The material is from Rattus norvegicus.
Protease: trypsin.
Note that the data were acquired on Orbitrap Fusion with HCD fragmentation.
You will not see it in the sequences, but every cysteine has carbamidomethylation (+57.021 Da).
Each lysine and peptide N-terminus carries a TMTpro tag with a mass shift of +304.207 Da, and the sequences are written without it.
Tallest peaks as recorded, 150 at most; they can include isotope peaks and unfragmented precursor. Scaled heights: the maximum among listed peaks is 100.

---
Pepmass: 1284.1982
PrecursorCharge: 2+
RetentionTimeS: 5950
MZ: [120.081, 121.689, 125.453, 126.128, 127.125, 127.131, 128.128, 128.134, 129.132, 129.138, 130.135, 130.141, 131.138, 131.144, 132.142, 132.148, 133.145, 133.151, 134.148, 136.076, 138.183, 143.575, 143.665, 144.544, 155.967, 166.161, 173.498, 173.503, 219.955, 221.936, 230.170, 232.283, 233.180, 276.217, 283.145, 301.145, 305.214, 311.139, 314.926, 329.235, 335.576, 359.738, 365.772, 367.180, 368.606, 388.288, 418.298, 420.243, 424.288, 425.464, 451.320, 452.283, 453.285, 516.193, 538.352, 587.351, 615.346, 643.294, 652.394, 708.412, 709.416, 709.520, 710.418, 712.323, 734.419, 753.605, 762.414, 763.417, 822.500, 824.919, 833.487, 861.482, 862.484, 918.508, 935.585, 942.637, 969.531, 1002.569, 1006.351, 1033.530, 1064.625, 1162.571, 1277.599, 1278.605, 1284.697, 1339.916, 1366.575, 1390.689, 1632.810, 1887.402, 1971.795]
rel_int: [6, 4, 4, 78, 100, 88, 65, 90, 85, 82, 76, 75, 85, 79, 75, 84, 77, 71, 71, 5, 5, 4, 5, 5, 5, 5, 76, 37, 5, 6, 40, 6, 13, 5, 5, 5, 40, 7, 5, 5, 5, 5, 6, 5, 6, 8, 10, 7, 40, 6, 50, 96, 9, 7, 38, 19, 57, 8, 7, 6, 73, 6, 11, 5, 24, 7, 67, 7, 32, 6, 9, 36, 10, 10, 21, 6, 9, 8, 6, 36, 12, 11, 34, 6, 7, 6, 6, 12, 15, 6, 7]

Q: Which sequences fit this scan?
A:
1. FYFVGDEDLLEIIGNSK (confident)

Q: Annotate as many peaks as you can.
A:
ion	m/z
y1	451.320
y2	538.352
y3	652.394
y4	709.416
y5	822.500
y6	935.585
y7	1064.625
b1	452.283
b2	615.346
b3	762.414
b4	861.482
b5	918.508
b6	1033.530
b7	1162.571
b8	1277.599
b9	1390.689
b11	1632.810
a1	424.288
a2	587.351
a3	734.419
a4	833.487
int. YF-28	283.145
int. YF	311.139
Imm-F	120.081
Imm-Y	136.076
intact tag	305.214
reporter	126.128
reporter	127.125
reporter	127.131
reporter	128.128
reporter	128.134
reporter	129.132
reporter	129.138
reporter	130.135
reporter	130.141
reporter	131.138
reporter	131.144
reporter	132.142
reporter	132.148
reporter	133.145
reporter	133.151
reporter	134.148
b1 M+1	453.285
y4 M+1	710.418
b3 M+1	763.417
b4 M+1	862.484
b8 M+1	1278.605

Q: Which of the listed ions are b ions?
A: b1, b2, b3, b4, b5, b6, b7, b8, b9 and b11.

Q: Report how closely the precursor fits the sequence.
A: The m/z calculates to 1284.1981, so the error is +0.1 ppm.

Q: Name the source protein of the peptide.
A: Cytoplasmic dynein 1 heavy chain 1 (Dync1h1, P38650), residues 1627 to 1643 (not unique: other genes encoding it, 1).

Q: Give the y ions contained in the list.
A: y1, y2, y3, y4, y5, y6 and y7.